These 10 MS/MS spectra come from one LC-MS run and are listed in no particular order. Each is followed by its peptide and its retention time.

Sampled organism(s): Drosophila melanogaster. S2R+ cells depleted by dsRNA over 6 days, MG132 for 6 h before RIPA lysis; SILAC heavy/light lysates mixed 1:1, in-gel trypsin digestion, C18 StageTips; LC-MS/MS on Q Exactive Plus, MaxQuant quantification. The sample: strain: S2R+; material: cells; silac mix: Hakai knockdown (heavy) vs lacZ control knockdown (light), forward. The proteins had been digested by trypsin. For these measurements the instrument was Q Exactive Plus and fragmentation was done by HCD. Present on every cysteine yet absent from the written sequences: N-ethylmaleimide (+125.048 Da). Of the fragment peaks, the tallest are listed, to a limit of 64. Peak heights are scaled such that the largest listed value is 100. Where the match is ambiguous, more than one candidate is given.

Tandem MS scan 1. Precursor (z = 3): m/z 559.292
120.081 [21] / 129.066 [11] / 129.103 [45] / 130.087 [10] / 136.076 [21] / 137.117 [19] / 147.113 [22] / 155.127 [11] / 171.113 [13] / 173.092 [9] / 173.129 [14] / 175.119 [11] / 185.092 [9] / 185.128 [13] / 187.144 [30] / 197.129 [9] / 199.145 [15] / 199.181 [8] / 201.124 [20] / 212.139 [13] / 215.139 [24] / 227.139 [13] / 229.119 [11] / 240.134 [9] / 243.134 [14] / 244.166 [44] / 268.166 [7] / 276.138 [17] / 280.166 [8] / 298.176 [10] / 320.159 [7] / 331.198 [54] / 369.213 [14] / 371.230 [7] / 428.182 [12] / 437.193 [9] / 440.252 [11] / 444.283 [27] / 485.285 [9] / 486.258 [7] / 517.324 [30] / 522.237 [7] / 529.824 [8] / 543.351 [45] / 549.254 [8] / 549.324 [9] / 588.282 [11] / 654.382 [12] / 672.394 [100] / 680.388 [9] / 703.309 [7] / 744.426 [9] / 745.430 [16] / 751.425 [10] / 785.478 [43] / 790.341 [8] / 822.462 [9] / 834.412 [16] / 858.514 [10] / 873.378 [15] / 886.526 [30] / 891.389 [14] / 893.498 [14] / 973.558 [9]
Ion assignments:
  147.113 y1 +K
  244.166 y2 +P
  331.198 y3 +S
  444.283 y4 +I
  543.351 y5 +V
  672.394 y6 +E
  785.478 y7 +L
  886.526 y8 +T
  973.558 y9 +S
  276.138 b2 +M[Oxidation]K
  588.282 b5 +PTN
  703.309 b6 +N[Deamidated]
  790.341 b7 +S
  891.389 b8 +T
  129.103 y1-H2O
  130.087 y1-NH3
  227.139 y2-NH3
  654.382 y6-H2O
  212.139 b2-CH4SO
  873.378 b8-H2O
  437.193 b8-H2O++
  173.129 IS-CO internal
  185.092 SP internal
  187.144 TL-CO internal
  197.129 TL-H2O internal
  201.124 IS internal
  215.139 TL internal
  229.119 EV internal
  243.134 LE internal
  280.166 ISP-H2O internal
  298.176 ISP internal
Interpretation: M[Oxidation]KPTNN[Deamidated]STLEVISPK (90%); or M[Oxidation]KPTN[Deamidated]NSTLEVISPK (10%)
The site of the modification is ambiguous.
Recorded at 55.6 min

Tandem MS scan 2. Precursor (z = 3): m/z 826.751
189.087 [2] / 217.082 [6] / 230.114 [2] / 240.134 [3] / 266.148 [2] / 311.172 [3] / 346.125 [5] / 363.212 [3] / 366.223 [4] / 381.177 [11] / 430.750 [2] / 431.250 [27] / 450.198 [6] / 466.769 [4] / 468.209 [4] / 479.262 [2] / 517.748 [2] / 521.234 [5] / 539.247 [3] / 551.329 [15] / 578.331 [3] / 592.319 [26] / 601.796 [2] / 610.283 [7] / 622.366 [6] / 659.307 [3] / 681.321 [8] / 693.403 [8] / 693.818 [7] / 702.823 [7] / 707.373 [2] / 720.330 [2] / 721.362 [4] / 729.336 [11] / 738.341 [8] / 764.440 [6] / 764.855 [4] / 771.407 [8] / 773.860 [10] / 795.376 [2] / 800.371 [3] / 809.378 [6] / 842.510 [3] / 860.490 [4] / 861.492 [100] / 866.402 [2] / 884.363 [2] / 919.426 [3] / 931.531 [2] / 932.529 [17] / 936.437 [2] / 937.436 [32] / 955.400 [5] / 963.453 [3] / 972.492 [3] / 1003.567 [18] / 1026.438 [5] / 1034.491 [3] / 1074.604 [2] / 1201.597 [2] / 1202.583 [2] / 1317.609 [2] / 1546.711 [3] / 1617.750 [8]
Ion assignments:
  551.329 y5
  622.366 y6 +A
  693.403 y7 +A
  764.440 y8 +A
  861.492 y9 +P
  431.250 y9++
  932.529 y10 +A
  466.769 y10++
  1003.567 y11 +A
  1074.604 y12 +A
  771.407 y17++
  217.082 b2 +SE
  346.125 b3 +E
  866.402 b8
  937.436 b9 +A
  1034.491 b10 +P
  517.748 b10++
  1202.583 b12 +PA
  601.796 b12++
  1317.609 b13 +D
  659.307 b13++
  702.823 b14++ +S
  738.341 b15++ +A
  1546.711 b16 +A
  773.860 b16++
  1617.750 b17 +A
  809.378 b17++
  919.426 b9-H2O
  693.818 b14-H2O++
  729.336 b15-H2O++
  764.855 b16-H2O++
  800.371 b17-H2O++
  189.087 a2
  230.114 SAA internal
  240.134 AAP internal
  266.148 APP internal
  311.172 AAAP internal
  363.212 PEK[Label:13C(6)15N(2)] internal
  366.223 K[Label:13C(6)15N(2)]SAA internal
  381.177 PPAD internal
  468.209 PPADS internal
  479.262 PAAAPA internal
  539.247 PPADSA internal
  592.319 PEK[Label:13C(6)15N(2)]SAA internal
Interpretation: SEEPEK[Label:13C(6)15N(2)]SAAPPADSAAAPAAAPAVEK[Label:13C(6)15N(2)] (99%)
Recorded at 52.3 min

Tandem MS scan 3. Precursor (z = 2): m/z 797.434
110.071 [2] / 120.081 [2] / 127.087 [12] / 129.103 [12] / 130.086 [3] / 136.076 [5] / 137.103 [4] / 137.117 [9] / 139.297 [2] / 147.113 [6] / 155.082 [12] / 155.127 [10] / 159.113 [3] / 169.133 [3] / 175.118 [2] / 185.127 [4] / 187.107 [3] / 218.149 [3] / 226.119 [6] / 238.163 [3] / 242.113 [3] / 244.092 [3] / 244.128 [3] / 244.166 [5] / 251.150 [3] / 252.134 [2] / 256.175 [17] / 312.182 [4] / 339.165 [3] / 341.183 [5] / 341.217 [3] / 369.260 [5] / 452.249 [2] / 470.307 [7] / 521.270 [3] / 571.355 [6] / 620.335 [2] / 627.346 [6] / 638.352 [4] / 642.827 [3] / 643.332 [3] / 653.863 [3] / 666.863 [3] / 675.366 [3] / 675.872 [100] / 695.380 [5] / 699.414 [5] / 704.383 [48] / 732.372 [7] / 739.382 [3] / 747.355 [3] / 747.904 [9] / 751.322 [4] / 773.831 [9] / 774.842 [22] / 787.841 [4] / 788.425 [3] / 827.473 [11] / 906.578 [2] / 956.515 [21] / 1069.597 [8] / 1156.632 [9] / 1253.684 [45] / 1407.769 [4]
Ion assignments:
  155.127 y1 +K[Label:13C(6)15N(2)]
  256.175 y2 +T
  369.260 y3 +I
  470.307 y4 +T
  571.355 y5 +T
  699.414 y6 +Q
  827.473 y7 +Q
  956.515 y8 +E
  1069.597 y9 +L
  1156.632 y10 +S
  1253.684 y11 +P
  627.346 y11++
  675.872 y12++ +P
  1407.769 y13 +G
  704.383 y13++
  747.904 y14++ +S
  187.107 b2 +VS
  244.128 b3 +G
  341.183 b4 +P
  638.352 b7 +PSL
  137.117 y1-H2O
  238.163 y2-H2O
  666.863 y12-H2O++
  695.380 y13-H2O++
  739.382 y14-NH3++
  226.119 b3-H2O
  620.335 b7-H2O
  159.113 a2
  788.425 p-H2O++
  127.087 GP-CO internal
  155.082 GP internal
  242.113 SGP internal
  252.134 GPP internal
  339.165 SGPP internal
Interpretation: VSGPPSLEQQTTITK[Label:13C(6)15N(2)] (99%)
Recorded at 64.6 min

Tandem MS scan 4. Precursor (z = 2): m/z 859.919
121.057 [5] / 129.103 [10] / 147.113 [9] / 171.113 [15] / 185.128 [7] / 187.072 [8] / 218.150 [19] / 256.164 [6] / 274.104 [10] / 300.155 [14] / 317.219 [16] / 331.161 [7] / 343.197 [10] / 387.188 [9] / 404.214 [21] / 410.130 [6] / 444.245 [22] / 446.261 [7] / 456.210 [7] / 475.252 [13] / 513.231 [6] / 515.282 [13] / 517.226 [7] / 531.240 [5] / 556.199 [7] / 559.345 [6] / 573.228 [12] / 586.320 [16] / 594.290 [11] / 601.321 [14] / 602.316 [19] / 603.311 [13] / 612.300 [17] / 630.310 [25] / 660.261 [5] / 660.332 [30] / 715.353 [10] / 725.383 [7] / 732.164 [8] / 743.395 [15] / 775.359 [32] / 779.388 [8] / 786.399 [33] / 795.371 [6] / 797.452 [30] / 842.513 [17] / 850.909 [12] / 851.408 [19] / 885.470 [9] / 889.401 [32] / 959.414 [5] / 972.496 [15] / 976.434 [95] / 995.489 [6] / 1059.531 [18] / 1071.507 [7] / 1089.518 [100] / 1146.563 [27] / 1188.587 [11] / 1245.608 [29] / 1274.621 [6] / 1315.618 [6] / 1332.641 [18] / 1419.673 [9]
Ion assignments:
  147.113 y1 +K
  218.150 y2 +A
  404.214 y4 +GE
  475.252 y5 +A
  603.311 y7 +GA
  660.332 y8 +G
  775.359 y9 +N[Deamidated]
  889.401 y10 +N
  976.434 y11 +S
  1089.518 y12 +L
  1188.587 y13 +V
  1245.608 y14 +G
  1332.641 y15 +S
  1419.673 y16 +S
  171.113 b2 +LG
  300.155 b3 +E
  387.188 b4 +S
  531.240 b6 +SG
  630.310 b7 +V
  743.395 b8 +L
  1315.618 b15
  129.103 y1-H2O
  959.414 y11-NH3
  1071.507 y12-H2O
  456.210 b5-H2O
  513.231 b6-H2O
  612.300 b7-H2O
  725.383 b8-H2O
  602.316 a7
  850.909 p-H2O++
  851.408 p-NH3++
  187.072 GE internal
  274.104 GES internal
  331.161 SSGV internal
Interpretation: LGESSGVLSNN[Deamidated]GGAAGEAK (99%)
Recorded at 52.4 min

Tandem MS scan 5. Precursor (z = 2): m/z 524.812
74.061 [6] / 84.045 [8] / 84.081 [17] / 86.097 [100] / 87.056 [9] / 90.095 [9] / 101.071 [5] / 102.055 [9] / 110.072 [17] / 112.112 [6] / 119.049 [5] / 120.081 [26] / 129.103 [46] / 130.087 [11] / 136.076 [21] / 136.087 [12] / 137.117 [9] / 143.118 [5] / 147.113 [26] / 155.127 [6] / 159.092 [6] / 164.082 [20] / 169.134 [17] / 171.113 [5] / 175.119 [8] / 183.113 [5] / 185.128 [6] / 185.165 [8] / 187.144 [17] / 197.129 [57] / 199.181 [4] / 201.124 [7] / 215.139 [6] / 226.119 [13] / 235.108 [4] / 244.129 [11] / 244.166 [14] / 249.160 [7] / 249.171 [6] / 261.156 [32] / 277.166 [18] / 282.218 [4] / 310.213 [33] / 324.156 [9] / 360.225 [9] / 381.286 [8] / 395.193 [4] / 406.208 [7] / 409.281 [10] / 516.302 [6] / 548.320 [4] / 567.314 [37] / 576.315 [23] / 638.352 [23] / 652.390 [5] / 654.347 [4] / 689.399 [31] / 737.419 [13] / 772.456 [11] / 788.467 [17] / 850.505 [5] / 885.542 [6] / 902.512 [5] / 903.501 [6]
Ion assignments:
  147.113 y1 +K
  261.156 y2 +N
  360.225 y3 +V
  772.456 y7
  885.542 y8 +L
  164.082 b1 +[Delta:H(2)C(2)]-H
  277.166 b2 +L
  406.208 b3 +E
  576.315 b5 +GL
  689.399 b6 +I
  788.467 b7 +V
  902.512 b8 +N
  129.103 y1-H2O
  130.087 y1-NH3
  244.129 y2-NH3
  136.087 a1
  249.171 a2
  548.320 a5
  516.302 p-NH3++
  143.118 GL-CO internal
  171.113 GL internal
  84.045 imm E-H2O
  84.081 imm K-NH3
  86.097 imm L/I
  87.056 imm N
  102.055 imm E
  110.072 imm H
Interpretation: [Delta:H(2)C(2)]-HLEGLIVNK (85%); or something unlisted (15%)
Recorded at 84.3 min

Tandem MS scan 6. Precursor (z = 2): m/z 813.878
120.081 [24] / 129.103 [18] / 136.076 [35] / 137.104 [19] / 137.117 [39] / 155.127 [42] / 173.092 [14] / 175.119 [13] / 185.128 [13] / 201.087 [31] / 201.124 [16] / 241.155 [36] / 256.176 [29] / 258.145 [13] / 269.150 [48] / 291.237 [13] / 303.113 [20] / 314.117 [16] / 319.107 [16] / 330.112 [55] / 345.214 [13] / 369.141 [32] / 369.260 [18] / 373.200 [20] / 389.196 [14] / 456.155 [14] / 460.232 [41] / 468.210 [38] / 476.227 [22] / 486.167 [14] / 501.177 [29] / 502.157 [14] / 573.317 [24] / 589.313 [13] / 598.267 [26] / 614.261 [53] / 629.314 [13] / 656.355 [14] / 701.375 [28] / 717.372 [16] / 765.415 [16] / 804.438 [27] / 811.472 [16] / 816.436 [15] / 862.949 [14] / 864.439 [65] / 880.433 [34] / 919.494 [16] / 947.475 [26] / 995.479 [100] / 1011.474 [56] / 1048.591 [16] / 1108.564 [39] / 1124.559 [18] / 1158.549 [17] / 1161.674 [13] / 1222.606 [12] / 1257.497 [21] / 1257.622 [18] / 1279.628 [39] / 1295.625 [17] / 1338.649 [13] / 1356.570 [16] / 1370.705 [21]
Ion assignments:
  155.127 y1 +K[Label:13C(6)15N(2)]
  373.200 y3 +SM
  460.232 y4 +S
  573.317 y5 +L
  701.375 y6 +Q
  864.439 y7 +Y
  995.479 y8 +M
  1108.564 y9 +I
  1222.606 y10 +N
  1279.628 y11 +G
  201.087 b2 +EA
  137.117 y1-H2O
  330.112 b3-H2O
  501.177 b5-H2O
  502.157 b5-NH3
  614.261 b6-H2O
  173.092 a2
  319.107 M[Oxidation]GN internal
  136.076 imm Y
Interpretation: EAM[Oxidation]GNIMYQLSSMK[Label:13C(6)15N(2)] (99%)
Recorded at 103.1 min

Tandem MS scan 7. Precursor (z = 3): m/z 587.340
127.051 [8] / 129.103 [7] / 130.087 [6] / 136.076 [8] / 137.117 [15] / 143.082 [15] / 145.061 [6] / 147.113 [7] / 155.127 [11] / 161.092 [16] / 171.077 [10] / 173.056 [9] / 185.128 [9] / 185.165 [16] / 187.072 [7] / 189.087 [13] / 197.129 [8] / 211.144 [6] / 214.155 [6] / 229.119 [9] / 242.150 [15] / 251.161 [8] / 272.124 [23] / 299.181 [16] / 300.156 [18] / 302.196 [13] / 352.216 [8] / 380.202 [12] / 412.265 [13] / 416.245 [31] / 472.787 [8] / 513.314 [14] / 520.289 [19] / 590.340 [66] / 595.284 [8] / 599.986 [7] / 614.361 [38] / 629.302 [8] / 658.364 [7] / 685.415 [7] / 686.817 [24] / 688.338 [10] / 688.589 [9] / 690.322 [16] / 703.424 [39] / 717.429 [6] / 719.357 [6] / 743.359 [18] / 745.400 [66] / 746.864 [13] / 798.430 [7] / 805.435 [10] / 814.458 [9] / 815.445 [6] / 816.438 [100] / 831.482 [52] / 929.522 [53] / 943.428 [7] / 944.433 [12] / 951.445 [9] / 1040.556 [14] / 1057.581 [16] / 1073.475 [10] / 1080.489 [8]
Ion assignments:
  155.127 y1 +K[Label:13C(6)15N(2)]
  299.181 y3 +GS
  412.265 y4 +L
  513.314 y5 +T
  614.361 y6 +T
  745.400 y7 +M
  816.438 y8 +A
  929.522 y9 +I
  1057.581 y10 +Q
  251.161 b2 +NK[Label:13C(6)15N(2)]
  380.202 b3 +E
  590.340 b5 +PL
  703.424 b6 +I
  352.216 b6++
  831.482 b7 +Q
  416.245 b7++
  472.787 b8++ +I
  137.117 y1-H2O
  798.430 y8-H2O
  1040.556 y10-NH3
  520.289 y10-H2O++
  685.415 b6-H2O
  814.458 b7-NH3
  127.051 GS-H2O internal
  145.061 GS internal
  185.128 IA internal
  211.144 PL internal
  214.155 IQ-CO internal
  242.150 IQ internal
Interpretation: NK[Label:13C(6)15N(2)]EPLIQIAMTTLGSK[Label:13C(6)15N(2)] (99%)
Recorded at 125.8 min

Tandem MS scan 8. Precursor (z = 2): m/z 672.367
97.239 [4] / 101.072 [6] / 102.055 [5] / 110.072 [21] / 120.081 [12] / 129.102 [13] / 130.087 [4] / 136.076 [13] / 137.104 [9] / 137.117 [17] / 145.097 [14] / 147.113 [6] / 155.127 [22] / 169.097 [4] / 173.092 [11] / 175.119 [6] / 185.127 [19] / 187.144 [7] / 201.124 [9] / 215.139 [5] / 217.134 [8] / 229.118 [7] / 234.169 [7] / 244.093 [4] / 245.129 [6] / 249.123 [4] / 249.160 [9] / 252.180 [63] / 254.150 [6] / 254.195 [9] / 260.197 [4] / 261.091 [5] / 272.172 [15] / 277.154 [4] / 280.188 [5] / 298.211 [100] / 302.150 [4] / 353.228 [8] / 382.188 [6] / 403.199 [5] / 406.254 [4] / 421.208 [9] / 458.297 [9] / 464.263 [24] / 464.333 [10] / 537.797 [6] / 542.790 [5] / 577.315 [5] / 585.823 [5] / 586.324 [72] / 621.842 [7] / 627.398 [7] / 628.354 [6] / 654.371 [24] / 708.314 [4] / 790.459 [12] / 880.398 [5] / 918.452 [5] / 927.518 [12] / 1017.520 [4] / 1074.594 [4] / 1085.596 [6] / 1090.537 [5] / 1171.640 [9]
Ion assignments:
  155.127 y1 +K[Label:13C(6)15N(2)]
  254.195 y2 +V
  464.333 y4 +PL
  627.398 y5 +Y
  790.459 y6 +Y
  927.518 y7 +H
  464.263 y7++
  1074.594 y8 +F
  537.797 y8++
  1171.640 y9 +P
  586.324 y9++
  621.842 y10++ +A
  173.092 b2 +TA
  880.398 b7
  1090.537 b9 +PL
  137.117 y1-H2O
  145.097 a2
  382.188 PFH internal
  708.314 PFHYY internal
  110.072 imm H
  120.081 imm F
  136.076 imm Y
Interpretation: TAPFHYYPLVK[Label:13C(6)15N(2)] (99%)
Recorded at 81.4 min

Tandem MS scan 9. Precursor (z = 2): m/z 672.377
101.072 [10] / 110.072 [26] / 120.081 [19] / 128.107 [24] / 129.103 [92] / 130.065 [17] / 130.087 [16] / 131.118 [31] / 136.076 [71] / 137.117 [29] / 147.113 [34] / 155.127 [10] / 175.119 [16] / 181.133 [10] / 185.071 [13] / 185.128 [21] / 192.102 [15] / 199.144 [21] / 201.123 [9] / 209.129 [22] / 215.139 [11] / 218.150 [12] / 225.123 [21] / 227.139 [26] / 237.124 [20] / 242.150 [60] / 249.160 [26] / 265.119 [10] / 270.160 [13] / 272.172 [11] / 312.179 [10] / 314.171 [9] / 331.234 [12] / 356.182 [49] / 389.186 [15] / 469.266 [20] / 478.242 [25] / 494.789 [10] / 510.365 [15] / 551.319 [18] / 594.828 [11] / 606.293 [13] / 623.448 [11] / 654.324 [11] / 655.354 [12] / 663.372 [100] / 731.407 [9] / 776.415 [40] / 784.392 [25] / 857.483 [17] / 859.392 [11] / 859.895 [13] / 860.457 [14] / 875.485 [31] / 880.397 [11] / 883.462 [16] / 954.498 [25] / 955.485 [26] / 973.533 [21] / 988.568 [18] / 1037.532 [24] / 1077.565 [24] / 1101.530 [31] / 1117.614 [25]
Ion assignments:
  147.113 y1 +K
  218.150 y2 +A
  331.234 y3 +L
  776.415 y7
  875.485 y8 +V
  988.568 y9 +L
  494.789 y9++
  1117.614 y10 +E
  594.828 y11++ +A
  227.139 b2 +[Acetyl]-LA
  356.182 b3 +E
  469.266 b4 +L
  129.103 y1-H2O
  130.087 y1-NH3
  201.123 y2-NH3
  209.129 b2-H2O
  128.107 a1
  199.144 a2
  663.372 p-H2O++
  314.171 AEL internal
Interpretation: [Acetyl]-LAELVSKDDLAK (90%)
Recorded at 84.1 min

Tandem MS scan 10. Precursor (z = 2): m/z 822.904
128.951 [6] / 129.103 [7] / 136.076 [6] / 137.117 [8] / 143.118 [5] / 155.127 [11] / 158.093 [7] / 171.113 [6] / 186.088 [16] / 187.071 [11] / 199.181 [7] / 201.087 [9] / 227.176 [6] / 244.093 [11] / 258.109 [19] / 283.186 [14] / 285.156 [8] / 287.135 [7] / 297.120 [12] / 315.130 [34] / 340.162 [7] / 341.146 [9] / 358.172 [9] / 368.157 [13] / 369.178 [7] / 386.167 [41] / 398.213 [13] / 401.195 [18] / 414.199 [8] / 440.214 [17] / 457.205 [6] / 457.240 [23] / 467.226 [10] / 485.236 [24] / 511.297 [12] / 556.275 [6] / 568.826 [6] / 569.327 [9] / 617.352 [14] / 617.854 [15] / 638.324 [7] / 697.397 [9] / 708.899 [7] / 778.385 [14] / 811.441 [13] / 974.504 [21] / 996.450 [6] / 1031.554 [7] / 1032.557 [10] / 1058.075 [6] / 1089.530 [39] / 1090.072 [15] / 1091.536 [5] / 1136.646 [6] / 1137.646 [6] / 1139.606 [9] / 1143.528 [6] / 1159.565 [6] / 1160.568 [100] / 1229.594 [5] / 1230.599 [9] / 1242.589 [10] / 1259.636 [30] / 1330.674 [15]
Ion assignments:
  155.127 y1 +K[Label:13C(6)15N(2)]
  283.186 y3 +GA
  398.213 y4 +D
  511.297 y5 +I
  697.397 y7 +SV
  811.441 y8 +N
  974.504 y9 +Y
  1089.530 y10 +D
  1160.568 y11 +A
  1259.636 y12 +V
  1330.674 y13 +A
  186.088 b3 +AGG
  315.130 b4 +E
  386.167 b5 +A
  485.236 b6 +V
  556.275 b7 +A
  137.117 y1-H2O
  778.385 y16-H2O++
  297.120 b4-H2O
  368.157 b5-H2O
  467.226 b6-H2O
  158.093 a3
  287.135 a4
  358.172 a5
  457.240 a6
  143.118 AV-CO internal
  171.113 AV internal
  187.071 GE internal
  201.087 EA internal
  244.093 GGE internal
  258.109 GEA internal
  136.076 imm Y
Interpretation: AGGEAVADYNSVIDGAK[Label:13C(6)15N(2)] (99%)
Recorded at 79.2 min